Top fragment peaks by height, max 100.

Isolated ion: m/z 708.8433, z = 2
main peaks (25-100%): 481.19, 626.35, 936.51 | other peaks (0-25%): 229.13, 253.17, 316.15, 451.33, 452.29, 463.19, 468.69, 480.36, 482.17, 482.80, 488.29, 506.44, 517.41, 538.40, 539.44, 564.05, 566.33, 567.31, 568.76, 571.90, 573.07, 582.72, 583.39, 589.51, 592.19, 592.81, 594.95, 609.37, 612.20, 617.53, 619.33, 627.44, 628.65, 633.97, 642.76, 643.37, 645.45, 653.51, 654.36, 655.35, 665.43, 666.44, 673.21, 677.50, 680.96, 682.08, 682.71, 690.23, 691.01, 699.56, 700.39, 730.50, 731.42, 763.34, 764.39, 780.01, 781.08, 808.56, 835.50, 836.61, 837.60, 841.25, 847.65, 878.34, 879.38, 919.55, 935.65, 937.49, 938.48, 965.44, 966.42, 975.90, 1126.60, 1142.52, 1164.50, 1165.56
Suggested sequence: [TMTpro]-FSDPGQPMSF [99%]
Modified residues: a TMTpro tag on the N-terminus | Chemical formula: C58[13C]7H94N12[15N]2O19S | Mass error: +0.3 ppm | Bond coverage: 4 of 9 | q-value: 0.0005 | Source protein: Nucleosome assembly protein 1-like 4 (NAP1L4, Q99733) | Position in protein: 195-204 | Species: Homo sapiens | Observed mass: 1415.672 Da | Termini: one end was not made by the enzyme | Stretches of unproven order: F1-S2, P4-Q6, P7-M8, S9-F10
Fragment annotation:
| m/z | ion |
|---|---|
| 463.19 | y4-H2O |
| 481.19 | y4 |
| 482.17 | y4 M+1 |
| 539.44 | b2 |
| 626.35 | a3 |
| 654.36 | b3 |
| 655.35 | b3 M+1 |
| 699.56 | parent-H2O++ |
| 763.34 | y7 |
| 764.39 | y7 M+1 |
| 936.51 | b6 |
| 937.49 | b6 M+1 |
| 1164.50 | b8 |
| 1165.56 | b8 M+1 |

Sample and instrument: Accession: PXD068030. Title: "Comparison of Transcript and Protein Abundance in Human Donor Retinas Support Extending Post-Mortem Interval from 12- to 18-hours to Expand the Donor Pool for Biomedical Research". Source organism: Homo sapiens. The sample: material: retina (macular punch inferior to fovea); mixed in multiplex: post-mortem interval 12 h and 18 h, 7 donors; fraction: high pH fraction 22% acetonitrile. The digesting enzyme was trypsin. The instrument in this experiment was Orbitrap Eclipse; ions were fragmented by CID. Low-resolution MS/MS; allow 0.5 m/z on fragment masses.